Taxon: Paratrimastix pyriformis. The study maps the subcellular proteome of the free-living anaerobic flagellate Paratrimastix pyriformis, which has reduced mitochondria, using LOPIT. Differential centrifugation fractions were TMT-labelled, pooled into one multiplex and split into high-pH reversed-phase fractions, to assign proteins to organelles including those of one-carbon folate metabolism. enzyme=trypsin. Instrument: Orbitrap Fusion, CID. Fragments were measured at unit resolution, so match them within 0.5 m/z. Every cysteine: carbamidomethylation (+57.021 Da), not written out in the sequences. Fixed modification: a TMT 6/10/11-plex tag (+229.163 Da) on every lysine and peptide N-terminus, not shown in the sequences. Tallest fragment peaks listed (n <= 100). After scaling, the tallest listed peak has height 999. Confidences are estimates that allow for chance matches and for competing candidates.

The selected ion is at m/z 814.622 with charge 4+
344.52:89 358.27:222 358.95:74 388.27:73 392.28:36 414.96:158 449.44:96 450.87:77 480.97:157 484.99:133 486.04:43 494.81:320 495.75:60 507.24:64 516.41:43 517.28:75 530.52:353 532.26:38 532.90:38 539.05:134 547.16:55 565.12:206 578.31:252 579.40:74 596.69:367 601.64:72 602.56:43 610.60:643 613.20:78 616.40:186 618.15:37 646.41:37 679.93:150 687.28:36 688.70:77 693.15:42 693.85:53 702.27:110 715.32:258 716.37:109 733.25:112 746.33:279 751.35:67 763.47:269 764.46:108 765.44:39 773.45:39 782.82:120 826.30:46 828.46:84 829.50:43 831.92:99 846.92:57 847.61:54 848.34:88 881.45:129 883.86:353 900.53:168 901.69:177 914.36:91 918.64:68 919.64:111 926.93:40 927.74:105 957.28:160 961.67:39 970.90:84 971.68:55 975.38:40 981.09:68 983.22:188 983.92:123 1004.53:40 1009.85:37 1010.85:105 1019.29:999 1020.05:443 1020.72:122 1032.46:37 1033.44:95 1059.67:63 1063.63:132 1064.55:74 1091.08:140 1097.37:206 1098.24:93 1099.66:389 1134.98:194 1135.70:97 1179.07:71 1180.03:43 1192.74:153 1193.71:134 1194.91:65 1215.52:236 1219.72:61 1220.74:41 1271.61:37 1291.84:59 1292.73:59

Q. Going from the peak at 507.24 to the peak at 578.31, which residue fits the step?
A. A residue mass of 71.04, that of alanine (A), matches the observed gap of 71.07.

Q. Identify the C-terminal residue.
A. R, arginine.

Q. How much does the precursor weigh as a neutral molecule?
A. First m/z − 1.00728, then × 4: 3254.459 Da.

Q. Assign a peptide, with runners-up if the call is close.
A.
- NYAHLCACPSCSDAQVEYHFVEAAAR (prob. 99%)

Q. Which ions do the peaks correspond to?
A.
y4 388.27
y5 517.28
y6 616.40
y7 763.47
y8 900.53
y9 1063.63
y10 1192.74
y11 1291.84
y11++ 646.41
y15++ 846.92
y16++ 926.93
y18++ 1019.29
y18+++ 679.93
y19+++ 733.25
b2 507.24
b3 578.31
b4 715.32
b4++ 358.27
b5 828.46
b5++ 414.96
b6++ 494.81
b7 1059.67
b7++ 530.52
b8 1219.72
b8++ 610.60
b13++ 883.86
b15++ 983.22
b16++ 1032.46
b17++ 1097.37
b3 isotope 579.40
b4 isotope 716.37
y7 isotope 764.46
b5 isotope 829.50
y9 isotope 1064.55
y10 isotope 1193.71
b8 isotope 1220.74
y11 isotope 1292.73

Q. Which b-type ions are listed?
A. b2, b3, b4, b5, b6, b7, b8, b13, b15, b16 and b17.

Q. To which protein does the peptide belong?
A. Glucosamine-6-phosphate deaminase (PAPYR_5649, A0ABQ8UHG3), residues 338 to 363.